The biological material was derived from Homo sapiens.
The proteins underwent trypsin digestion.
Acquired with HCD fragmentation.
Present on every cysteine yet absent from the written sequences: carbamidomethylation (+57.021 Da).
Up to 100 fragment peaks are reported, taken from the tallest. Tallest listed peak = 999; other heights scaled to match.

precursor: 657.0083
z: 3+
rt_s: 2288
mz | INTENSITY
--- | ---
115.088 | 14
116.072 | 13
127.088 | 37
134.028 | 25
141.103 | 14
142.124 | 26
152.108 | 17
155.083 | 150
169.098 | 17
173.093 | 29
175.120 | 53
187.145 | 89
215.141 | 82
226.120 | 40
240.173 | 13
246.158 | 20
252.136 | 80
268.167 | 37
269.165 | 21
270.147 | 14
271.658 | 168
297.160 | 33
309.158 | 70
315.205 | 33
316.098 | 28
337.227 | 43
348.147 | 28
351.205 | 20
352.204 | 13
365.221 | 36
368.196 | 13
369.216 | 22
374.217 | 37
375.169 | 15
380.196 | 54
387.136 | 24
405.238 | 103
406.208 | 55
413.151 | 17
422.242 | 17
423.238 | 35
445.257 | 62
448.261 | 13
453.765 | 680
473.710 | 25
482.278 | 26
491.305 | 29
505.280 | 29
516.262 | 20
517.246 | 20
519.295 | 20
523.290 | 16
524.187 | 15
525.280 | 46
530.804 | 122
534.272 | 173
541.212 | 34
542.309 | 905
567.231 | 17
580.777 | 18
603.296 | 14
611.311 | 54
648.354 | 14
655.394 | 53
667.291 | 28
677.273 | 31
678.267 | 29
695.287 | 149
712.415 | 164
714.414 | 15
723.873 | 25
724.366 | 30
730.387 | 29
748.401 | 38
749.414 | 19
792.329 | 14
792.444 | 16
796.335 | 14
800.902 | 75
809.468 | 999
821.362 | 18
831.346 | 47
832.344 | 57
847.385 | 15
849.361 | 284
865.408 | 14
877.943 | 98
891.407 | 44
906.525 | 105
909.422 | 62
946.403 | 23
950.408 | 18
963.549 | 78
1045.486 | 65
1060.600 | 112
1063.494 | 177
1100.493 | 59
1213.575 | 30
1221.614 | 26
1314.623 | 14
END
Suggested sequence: LTPGPGPQ[Deamidated]CPGPPGLPAQAR
Confidence: 99%
Mods: deamidation on Q8
Theoretical neutral mass: 1967.9887 Da
Mass error: +7.3 ppm
Bonds covered: 14 of 19
Order taken from the database: L1-T2, P3-G4, P5-G6, P7-C9
Fragment annotation:
y1	175.12
y2	246.16
y3	374.22
y4	445.26
y5	542.31
y5(2+)	271.66
y6	655.39
y7	712.42
y8	809.47
y8(2+)	405.24
y9	906.53
y9(2+)	453.77
y10	963.55
y10(2+)	482.28
y11	1060.60
y11(2+)	530.80
y14(2+)	723.87
y16(2+)	800.90
y18(2+)	877.94
b2	215.14
b4	369.22
b6	523.29
b9	909.42
b11	1063.49
b14	1314.62
y5-NH3	525.28
y8-NH3	792.44
b4-H2O	351.21
b5-H2O	448.26
b6-H2O	505.28
b9-H2O	891.41
b11-H2O	1045.49
a2	187.15
int PG-CO	127.09
int PA-CO	141.10
int PG	155.08
int PA	169.10
int PGP	252.14
int PGL	268.17
int PAQ	297.16
int PGPG	309.16
int PPGL	365.22
int PAQA	368.20
int PQ[Deamidated]C	387.14
int PGPPGL	519.30
int PGPQ[Deamidated]C	541.21